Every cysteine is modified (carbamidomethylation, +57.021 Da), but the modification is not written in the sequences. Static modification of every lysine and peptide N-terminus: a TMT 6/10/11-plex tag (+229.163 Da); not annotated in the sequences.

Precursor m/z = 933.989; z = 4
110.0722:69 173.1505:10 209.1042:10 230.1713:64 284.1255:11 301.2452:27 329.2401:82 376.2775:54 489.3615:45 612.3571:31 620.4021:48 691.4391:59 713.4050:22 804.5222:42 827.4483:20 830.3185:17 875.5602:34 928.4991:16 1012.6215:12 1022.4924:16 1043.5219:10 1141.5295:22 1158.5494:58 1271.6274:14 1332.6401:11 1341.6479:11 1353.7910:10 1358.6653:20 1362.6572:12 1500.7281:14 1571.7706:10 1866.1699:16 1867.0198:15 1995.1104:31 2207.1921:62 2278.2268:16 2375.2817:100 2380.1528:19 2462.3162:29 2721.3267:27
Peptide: VPGETNTDDLSPAPDATTRPDIPMHALAMLK (confidence 99%)
Mods: only the fixed ones
Share of listed intensity explained: 90%
Bonds covered: 20 of 30
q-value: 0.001
Source protein: Aconitate hydratase B (acnB, Q0K3Q9)
Protein positions: 173-203
Protein's organism: Cupriavidus necator
Peak identities: {"2375.2817": "y20", "329.2401": "b1", "110.0722": "Imm-H", "230.1713": "tag ion", "2207.1921": "y18", "691.4391": "y4", "1158.5494": "b9", "376.2775": "y1", "620.4021": "y3", "489.3615": "y2", "804.5222": "y5", "875.5602": "y6", "1995.1104": "y16", "612.3571": "b4", "2462.3162": "y21", "2721.3267": "b24", "301.2452": "a1", "1141.5295": "b9-NH3", "713.4050": "b5", "1358.6653": "b11", "827.4483": "b6", "2380.1528": "b21", "928.4991": "b7", "2278.2268": "y19", "1271.6274": "b10", "1012.6215": "y7", "1341.6479": "b11-NH3", "284.1255": "internal PGE", "1043.5219": "b8", "209.1042": "internal HA", "1353.7910": "y10"}

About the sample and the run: This sample is of Cupriavidus necator H16 origin. The sample: strain: H16; material: cells. enzyme=trypsin. The mass spectrometer used for acquisition was Q Exactive. Peaks come from MaxQuant's processed lists, in which most multiply charged fragments are given as 1+.